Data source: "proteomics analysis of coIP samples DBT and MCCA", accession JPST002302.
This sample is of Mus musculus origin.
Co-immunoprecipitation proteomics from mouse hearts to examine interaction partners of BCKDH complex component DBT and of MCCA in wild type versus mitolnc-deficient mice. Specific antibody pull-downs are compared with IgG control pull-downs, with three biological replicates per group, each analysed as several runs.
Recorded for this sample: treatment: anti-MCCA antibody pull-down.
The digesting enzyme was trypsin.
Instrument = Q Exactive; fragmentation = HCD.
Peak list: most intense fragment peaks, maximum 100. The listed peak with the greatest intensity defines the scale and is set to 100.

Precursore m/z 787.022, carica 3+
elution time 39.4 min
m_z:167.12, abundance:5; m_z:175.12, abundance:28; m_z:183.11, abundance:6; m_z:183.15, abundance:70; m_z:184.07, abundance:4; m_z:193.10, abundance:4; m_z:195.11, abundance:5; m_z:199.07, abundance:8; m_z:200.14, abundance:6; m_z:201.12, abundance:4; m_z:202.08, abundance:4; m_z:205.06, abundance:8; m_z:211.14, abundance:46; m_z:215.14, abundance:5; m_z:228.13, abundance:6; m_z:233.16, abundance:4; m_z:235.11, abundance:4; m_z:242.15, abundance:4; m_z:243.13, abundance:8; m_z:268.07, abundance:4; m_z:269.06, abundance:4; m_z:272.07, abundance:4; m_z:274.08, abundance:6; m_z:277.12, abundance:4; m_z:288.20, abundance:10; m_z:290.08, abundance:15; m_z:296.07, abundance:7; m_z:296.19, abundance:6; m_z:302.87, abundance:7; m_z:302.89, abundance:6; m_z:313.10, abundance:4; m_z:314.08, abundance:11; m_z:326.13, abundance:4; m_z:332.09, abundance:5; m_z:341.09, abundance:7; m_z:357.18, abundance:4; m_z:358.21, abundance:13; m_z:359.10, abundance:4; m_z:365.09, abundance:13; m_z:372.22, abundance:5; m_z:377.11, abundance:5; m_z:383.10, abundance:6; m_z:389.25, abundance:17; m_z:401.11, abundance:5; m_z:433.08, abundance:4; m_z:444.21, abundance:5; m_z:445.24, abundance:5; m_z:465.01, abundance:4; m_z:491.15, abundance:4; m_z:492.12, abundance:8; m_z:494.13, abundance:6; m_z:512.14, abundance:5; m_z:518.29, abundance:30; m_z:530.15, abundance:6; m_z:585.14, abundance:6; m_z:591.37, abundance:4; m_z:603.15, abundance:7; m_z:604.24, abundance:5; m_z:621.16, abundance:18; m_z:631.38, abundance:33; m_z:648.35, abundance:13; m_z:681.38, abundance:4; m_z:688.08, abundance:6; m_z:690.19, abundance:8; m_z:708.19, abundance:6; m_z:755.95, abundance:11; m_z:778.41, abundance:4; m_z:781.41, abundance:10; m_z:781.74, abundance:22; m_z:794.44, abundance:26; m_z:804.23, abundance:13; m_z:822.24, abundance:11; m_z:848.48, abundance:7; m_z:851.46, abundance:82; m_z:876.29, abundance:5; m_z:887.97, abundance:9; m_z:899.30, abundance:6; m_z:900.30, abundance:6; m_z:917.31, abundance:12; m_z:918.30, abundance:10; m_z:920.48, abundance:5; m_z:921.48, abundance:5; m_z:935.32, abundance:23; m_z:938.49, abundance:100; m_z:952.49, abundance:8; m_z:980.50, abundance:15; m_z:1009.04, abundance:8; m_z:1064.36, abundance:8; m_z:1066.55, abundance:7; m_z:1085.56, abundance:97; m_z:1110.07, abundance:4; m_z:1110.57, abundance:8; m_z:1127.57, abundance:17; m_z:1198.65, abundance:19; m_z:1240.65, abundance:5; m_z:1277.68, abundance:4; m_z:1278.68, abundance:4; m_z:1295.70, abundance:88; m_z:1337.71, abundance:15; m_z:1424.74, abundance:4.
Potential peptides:
1. (+43.01)-QC(+57.02)C(+57.02)ESNLEPLFSGYIETLR	moderate
Peak identities: {"y1 +R": 175.12, "y2 +L": 288.20, "y3 +T": 389.25, "y4 +E": 518.29, "y5 +I": 631.38, "y6 +Y": 794.44, "y7 +G": 851.46, "y8 +S": 938.49, "y9 +F": 1085.56, "y10 +L": 1198.65, "y11 +P": 1295.70, "y11++": 648.35, "y12 +E": 1424.74, "y3-NH3": 372.22, "y8-H2O": 920.48, "y11-H2O": 1277.68, "y11-NH3": 1278.68, "b7-NH3": 918.30, "internal PL-CO": 183.15, "internal SN-H2O": 184.07, "internal NL-CO": 200.14, "internal SN": 202.08, "internal PL": 211.14, "internal TL": 215.14, "internal NL": 228.13, "internal FS": 235.11, "internal LE": 243.13, "internal C(+57.02)E-H2O": 272.07, "internal C(+57.02)E": 290.08, "internal NLE": 357.18, "internal PLF": 358.21, "internal C(+57.02)ES-H2O": 359.10, "internal C(+57.02)ES": 377.11, "internal ESNL": 444.21, "internal PLFS": 445.24, "internal C(+57.02)ESN": 491.15, "y8-H2O iso1": 921.48}